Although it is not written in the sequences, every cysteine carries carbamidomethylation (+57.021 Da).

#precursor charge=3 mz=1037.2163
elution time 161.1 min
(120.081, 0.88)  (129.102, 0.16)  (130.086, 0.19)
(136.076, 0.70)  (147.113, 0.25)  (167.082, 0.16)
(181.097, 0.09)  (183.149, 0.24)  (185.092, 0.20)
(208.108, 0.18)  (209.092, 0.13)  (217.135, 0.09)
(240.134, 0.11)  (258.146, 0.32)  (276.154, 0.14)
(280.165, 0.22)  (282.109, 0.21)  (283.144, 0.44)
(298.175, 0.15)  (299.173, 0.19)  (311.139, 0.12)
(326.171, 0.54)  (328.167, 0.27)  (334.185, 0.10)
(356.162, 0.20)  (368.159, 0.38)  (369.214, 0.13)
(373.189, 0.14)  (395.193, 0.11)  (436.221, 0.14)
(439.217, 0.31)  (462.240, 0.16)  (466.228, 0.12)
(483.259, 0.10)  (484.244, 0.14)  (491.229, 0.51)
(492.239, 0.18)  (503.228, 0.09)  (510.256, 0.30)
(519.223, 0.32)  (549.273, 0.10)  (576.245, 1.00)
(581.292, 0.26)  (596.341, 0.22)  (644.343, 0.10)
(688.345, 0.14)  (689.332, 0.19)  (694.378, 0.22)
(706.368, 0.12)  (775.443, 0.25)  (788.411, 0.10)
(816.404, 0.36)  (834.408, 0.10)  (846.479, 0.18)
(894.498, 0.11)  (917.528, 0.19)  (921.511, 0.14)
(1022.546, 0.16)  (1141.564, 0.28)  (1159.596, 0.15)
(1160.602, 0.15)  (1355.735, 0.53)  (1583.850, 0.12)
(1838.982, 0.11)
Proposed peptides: {"QPFYGLQPIDPSLANLPVHQSLLAAYEK": "90%"}
Molecular formula: C145H221N35O41 | Precursor mass error: -0.4 ppm | Intensity explained: 75% | Cleavages seen: 13 of 27 | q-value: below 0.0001 | From protein: YcaO domain-containing protein (PMI0707, B4EVA0) | Protein positions: 548-575
Ions assigned:
120.081,immonium F
129.102,y1-H2O
130.086,y1-NH3
136.076,immonium Y
147.113,y1
167.082,internal PS-H2O
185.092,internal PS
208.108,b2-H2O
209.092,b2-NH3
258.146,y2-H2O
276.154,y2
280.165,internal PSL-H2O
283.144,internal FY-CO
298.175,internal PSL
299.173,internal GLQ
311.139,internal FY
326.171,internal PID
356.162,b3-NH3
368.159,internal FYG
369.214,internal PSLA
373.189,b3
439.217,y3
483.259,internal PSLAN
492.239,y4-H2O
510.256,y4
519.223,b4-NH3
576.245,b5-NH3
581.292,y5
596.341,internal PSLANL
688.345,b6-H2O
689.332,b6-NH3
694.378,y6
706.368,b6
816.404,b7-H2O
834.408,b7
894.498,y8
1022.546,y9
1141.564,b10-H2O
1159.596,b10
1160.602,b10 13C
1355.735,y12

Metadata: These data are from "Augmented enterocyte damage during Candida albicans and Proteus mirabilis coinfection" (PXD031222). The study's record names Candida albicans and Proteus mirabilis HI4320. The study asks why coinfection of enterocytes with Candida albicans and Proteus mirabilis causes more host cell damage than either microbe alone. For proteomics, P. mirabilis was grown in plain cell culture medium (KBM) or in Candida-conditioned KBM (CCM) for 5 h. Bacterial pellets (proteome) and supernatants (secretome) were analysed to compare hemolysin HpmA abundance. Sample details: strain: HI4320; medium: KBM cell culture medium; treatment: none (unconditioned medium); time: 5 h. The digest was prepared with trypsin. The instrument was Q Exactive HF.